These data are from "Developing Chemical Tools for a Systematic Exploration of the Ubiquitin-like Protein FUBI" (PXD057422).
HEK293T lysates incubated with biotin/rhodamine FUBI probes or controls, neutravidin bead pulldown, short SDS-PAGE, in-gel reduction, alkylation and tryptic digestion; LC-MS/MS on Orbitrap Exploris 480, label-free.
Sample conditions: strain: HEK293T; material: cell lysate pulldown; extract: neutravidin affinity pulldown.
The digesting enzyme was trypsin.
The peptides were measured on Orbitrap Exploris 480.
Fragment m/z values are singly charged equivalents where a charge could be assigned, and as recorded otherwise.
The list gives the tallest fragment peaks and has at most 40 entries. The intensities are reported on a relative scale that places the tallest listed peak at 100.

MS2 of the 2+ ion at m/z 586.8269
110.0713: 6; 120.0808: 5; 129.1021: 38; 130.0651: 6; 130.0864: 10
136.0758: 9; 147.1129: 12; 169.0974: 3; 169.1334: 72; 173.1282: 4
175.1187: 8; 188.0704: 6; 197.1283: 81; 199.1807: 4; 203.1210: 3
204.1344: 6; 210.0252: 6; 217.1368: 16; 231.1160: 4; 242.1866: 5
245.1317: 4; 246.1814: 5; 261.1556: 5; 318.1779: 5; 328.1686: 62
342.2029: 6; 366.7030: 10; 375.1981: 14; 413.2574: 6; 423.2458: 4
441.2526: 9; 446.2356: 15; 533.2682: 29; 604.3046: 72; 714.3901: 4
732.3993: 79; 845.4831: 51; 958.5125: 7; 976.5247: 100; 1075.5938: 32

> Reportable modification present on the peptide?
No reportable modification.

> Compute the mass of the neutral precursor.
1171.639 Da, found by subtracting 1.00728 from the m/z and multiplying the difference by 2.

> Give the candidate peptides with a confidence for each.
PVMIKASAGGGGK
Chance of being right: 99%

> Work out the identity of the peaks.
| m/z | ion |
|---|---|
| 976.5247 | y11 |
| 197.1283 | b2 |
| 732.3993 | y9 |
| 604.3046 | y8 |
| 169.1334 | a2 |
| 328.1686 | b3 |
| 845.4831 | y10 |
| 129.1021 | y1-H2O |
| 1075.5938 | y12 |
| 533.2682 | y7 |
| 217.1368 | internal-MI-CO |
| 446.2356 | y6 |
| 375.1981 | y5 |
| 147.1129 | y1 |
| 130.0864 | y1-NH3 |
| 366.7030 | y9 2+ |
| 441.2526 | b4 |
| 958.5125 | y11-H2O |
| 204.1344 | y2 |
| 413.2574 | a4 |
| 261.1556 | y3 |
| 242.1866 | internal-IK |
| 318.1779 | y4 |
| 423.2458 | y10 2+ |
| 714.3901 | y9-H2O |
| 245.1317 | internal-MI |
| 231.1160 | internal-VM |
| 203.1210 | internal-VM-CO |

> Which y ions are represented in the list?
y1, y2, y3, y4, y5, y6, y7, y8, y9, y10, y11 and y12.

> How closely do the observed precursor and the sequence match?
The computed m/z is 586.8264; the error is therefore +0.8 ppm.

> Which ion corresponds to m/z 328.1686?
Peak m/z 328.1686 -> b3: the first 3 residues (PVM), charge 1+.